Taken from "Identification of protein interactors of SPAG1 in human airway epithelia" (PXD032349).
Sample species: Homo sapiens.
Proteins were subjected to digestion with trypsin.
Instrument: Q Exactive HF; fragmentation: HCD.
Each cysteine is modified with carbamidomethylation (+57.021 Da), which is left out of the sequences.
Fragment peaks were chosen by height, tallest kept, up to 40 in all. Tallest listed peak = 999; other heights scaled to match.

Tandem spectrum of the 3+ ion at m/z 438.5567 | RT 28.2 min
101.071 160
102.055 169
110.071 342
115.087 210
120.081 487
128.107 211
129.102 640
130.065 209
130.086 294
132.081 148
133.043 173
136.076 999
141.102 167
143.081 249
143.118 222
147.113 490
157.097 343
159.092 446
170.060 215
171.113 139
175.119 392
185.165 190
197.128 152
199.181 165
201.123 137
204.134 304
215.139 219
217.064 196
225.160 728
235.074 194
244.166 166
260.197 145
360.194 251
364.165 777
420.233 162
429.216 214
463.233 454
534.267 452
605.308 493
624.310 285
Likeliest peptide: LVM[Oxidation]SYVAAVCGK [near certain, 99%]
PTMs: oxidation on M3; Elemental formula: C57H96N14O17S2; Monoisotopic mass: 1312.6519 Da
Explained peaks: 129.102 y(1)-H2O | 130.086 y(1)-NH3 | 133.043 immonium C(cam) | 136.076 immonium Y | 147.113 y(1) | 185.165 a(2) | 204.134 y(2) | 360.194 b(3) | 364.165 y(3) | 429.216 b(4)-H2O | 463.233 y(4) | 534.267 y(5) | 605.308 y(6)